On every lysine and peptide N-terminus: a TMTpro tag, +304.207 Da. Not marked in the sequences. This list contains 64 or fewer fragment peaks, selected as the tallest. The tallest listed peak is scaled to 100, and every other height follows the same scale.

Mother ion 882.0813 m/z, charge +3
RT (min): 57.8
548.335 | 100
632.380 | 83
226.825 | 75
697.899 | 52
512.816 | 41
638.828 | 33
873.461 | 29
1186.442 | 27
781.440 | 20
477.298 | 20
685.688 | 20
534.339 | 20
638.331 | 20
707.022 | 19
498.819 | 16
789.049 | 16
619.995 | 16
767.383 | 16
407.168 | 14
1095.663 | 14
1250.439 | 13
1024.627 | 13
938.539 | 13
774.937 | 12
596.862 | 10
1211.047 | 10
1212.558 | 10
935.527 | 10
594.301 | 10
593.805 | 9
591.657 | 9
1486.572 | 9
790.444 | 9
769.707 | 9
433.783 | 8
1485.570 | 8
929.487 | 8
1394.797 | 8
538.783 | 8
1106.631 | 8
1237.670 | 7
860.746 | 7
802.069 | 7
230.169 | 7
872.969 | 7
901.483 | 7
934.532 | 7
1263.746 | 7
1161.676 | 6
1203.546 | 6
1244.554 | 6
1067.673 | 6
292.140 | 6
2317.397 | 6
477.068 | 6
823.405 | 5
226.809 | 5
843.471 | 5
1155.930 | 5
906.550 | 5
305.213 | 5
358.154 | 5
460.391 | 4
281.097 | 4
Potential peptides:
1. KESAAPAMPGHDGMGGM[Oxidation]GGMM | low, 50%
2. KESAAPAMPGHDGM[Oxidation]GGMGGMM | low, 40%
3. KESAAPAMPGHDGMGGMGGM[Oxidation]M | very low, 5%
The fragments leave the site open.
Protein: Chaperonin GroEL (groEL, Q6MRI1)
Organism: Bdellovibrio bacteriovorus
Neutral mass: 2643.222 Da
Peak identities, assuming the first:
ion	m/z
y2	281.097
internal PGH	292.140
cleaved tag	305.213
internal PGHD	407.168
b2²⁺	433.783
b3²⁺	477.298
b4²⁺	512.816
b5²⁺	548.335
b6²⁺	596.862
b7²⁺	632.380
b8²⁺	697.899
b10²⁺	774.937
b11²⁺	843.471
p-CH4SO³⁺	860.746
b13²⁺	929.487
b4	1024.627
a5	1067.673
b5	1095.663
y13-CH4SO	1186.442
y13	1250.439
b7	1263.746
b8	1394.797
y16-CH4SO	1485.570
y16-CH4SO M+1	1486.572

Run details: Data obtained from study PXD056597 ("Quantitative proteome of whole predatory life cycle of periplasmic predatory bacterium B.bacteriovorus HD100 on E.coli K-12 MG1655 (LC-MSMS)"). organism=Bdellovibrio bacteriovorus HD100. Recorded for this sample: strain: HD100 and K-12 MG1655; material: cell pellet; genotype: wild type; medium: Ca/HEPES buffer. The protease here was trypsin. MS/MS acquired on Orbitrap Fusion Lumos.